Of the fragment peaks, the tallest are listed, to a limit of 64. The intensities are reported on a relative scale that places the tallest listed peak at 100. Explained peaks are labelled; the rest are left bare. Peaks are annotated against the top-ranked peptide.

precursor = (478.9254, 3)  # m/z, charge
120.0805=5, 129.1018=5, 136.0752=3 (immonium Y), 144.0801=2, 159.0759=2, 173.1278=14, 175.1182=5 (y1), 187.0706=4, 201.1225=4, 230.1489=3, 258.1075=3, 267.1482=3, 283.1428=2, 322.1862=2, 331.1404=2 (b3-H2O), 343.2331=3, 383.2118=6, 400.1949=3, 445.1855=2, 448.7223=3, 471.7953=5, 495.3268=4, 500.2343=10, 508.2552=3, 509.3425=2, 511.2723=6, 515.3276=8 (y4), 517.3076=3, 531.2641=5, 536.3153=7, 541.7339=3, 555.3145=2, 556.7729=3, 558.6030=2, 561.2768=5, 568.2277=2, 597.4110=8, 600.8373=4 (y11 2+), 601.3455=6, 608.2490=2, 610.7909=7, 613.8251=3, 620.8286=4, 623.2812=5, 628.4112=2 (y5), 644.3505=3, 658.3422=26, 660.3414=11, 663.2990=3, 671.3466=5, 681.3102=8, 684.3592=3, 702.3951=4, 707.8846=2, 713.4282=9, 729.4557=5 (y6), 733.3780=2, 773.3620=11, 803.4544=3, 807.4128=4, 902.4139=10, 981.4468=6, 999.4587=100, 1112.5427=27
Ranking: {"AYNQSAATLNLLR": "90%"}
PTMs: none
Mass error: -5.8 ppm
Intensity explained: 7%
Bond coverage: 5 of 12
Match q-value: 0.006
Measured neutral mass: 1433.754 Da
Order not fixed by the main ion series: A1-Y2, N3-A7, N10-L12

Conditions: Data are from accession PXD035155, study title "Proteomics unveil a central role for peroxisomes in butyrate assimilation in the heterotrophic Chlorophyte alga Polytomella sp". Taxon: Polytomella sp. SAG 198.80. Experimental condition: strain: SAG 198.80; material: cells; medium: HBP medium with butyrate (1 gC/L); time: exponential growth phase. Enzyme: trypsin. For these measurements the instrument was Q Exactive HF.